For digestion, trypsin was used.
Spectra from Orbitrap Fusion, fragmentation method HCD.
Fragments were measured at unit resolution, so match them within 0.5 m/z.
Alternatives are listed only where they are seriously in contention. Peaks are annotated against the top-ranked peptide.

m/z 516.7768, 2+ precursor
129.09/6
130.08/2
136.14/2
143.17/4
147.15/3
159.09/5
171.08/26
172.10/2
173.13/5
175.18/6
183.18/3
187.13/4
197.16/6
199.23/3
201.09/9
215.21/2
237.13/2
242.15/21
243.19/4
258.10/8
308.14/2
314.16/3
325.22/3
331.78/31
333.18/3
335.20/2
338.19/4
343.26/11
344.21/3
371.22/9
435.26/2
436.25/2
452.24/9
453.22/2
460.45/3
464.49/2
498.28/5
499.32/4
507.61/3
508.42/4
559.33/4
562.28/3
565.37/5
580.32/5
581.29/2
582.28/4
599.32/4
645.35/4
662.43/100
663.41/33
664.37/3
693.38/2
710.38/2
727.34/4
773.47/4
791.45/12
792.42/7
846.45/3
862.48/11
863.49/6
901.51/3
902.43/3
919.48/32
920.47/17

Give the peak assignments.
| m/z | ion |
|---|---|
| 662.43 | y5 |
| 663.41 | y5 M+1 |
| 919.48 | y8 |
| 331.78 | y5(2+) |
| 171.08 | b2 |
| 242.15 | b3 |
| 920.47 | y8 M+1 |
| 791.45 | y6 |
| 862.48 | y7 |
| 343.26 | a4 |
| 371.22 | b4 |
| 452.24 | y3 |
| 792.42 | y6 M+1 |
| 863.49 | y7 M+1 |
| 175.18 | y1 |
| 565.37 | y4 |
| 143.17 | a2 |
| 645.35 | y5-NH3 |
| 773.47 | y6-H2O |
| 338.19 | y2 |
| 902.43 | y8-NH3 |
| 901.51 | y8-H2O |
| 136.14 | immonium Y |
| 453.22 | y3 M+1 |
| 435.26 | y3-NH3 |

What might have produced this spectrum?
LGAEPINYR (firm)

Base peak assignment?
The peak at m/z 662.43 belongs to y5, i.e. the last 5 residues (PINYR), charge 1+.